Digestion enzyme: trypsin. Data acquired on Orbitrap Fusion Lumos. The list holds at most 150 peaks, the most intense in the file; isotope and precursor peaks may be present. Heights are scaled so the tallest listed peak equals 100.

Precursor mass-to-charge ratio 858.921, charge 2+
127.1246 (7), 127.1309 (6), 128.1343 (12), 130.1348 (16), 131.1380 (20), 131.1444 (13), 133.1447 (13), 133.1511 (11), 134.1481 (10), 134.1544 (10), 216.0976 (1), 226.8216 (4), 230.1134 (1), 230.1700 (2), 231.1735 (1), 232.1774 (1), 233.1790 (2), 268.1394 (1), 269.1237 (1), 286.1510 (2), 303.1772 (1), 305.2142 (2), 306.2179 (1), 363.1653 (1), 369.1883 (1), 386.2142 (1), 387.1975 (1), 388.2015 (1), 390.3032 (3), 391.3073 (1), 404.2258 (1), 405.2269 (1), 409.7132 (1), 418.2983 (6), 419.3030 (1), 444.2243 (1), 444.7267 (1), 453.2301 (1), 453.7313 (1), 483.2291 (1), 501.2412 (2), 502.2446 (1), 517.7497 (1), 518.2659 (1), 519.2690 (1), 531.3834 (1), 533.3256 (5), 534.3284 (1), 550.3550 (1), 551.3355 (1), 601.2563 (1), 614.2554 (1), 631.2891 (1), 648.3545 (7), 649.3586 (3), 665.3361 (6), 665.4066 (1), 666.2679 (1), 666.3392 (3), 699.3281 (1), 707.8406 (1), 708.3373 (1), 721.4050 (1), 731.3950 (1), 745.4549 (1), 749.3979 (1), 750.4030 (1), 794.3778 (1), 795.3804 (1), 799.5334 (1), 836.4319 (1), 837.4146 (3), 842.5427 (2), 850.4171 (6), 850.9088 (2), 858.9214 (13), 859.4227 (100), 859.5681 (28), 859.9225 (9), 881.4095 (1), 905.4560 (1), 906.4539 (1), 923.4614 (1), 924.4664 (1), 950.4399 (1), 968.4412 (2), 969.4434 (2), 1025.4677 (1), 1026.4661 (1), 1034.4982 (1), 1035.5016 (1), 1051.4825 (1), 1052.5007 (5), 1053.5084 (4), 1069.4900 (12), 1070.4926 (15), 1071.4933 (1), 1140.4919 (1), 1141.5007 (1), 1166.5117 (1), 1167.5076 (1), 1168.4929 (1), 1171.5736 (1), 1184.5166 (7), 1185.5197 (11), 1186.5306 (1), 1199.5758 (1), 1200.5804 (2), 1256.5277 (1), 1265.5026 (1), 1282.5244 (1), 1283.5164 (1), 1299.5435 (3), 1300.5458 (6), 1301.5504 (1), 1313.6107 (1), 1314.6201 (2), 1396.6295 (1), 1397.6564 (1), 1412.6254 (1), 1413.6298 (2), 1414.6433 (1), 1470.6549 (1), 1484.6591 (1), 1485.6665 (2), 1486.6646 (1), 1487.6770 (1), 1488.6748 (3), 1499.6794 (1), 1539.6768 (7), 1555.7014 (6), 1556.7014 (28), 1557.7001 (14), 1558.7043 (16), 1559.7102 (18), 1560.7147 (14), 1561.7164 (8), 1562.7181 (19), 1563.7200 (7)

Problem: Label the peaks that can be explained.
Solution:
131.14 tag reporter
130.13 tag reporter
1070.49 y9 iso1
131.14 tag reporter
133.14 tag reporter
858.92 prec++
1069.49 y9
128.13 tag reporter
133.15 tag reporter
134.15 tag reporter
134.15 tag reporter
127.12 tag reporter
1184.52 y10
648.35 b3
418.30 b1
665.34 y5
127.13 tag reporter
533.33 b2
1052.50 b7
1053.51 b7 iso1
666.34 y5 iso1
1299.54 y11
390.30 a1
649.36 b3 iso1
305.21 whole tag
501.24 y4-NH3
968.44 y8
1200.58 b8 iso1
286.15 y2-NH3
969.44 y8 iso1
749.40 b4
836.43 b5
534.33 b2 iso1
881.41 y7
404.23 y3
1199.58 b8
518.27 y4
1071.49 y9 iso2
303.18 y2
1035.50 b7-H2O iso1
387.20 y3-NH3
923.46 b6
419.30 b1 iso1
1034.50 b7-H2O
924.47 b6 iso1
502.24 y4-NH3 iso1
1282.52 y11-NH3
1313.61 b9
1166.51 y10-H2O
905.46 b6-H2O
906.45 b6-H2O iso1
750.40 b4 iso1
1051.48 y9-H2O
794.38 y6
519.27 y4 iso1
1171.57 a8
391.31 a1 iso1
405.23 y3 iso1
306.22 whole tag iso1
386.21 y3-H2O
388.20 y3-NH3 iso1
363.17 FNT internal
731.40 b4-H2O
721.41 a4
950.44 y8-H2O

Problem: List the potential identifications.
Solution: [+304.2071]-LDDTSSEFNTQR - secure

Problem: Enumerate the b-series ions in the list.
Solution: b1, b2, b3, b4, b5, b6, b7, b8 and b9.

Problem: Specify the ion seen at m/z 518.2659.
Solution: The annotation at m/z 518.2659 is y4, which stands for the last 4 residues (NTQR), charge 1+.

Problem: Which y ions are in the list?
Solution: y2, y3, y4, y5, y6, y7, y8, y9, y10 and y11.

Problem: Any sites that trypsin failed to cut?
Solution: No missed sites.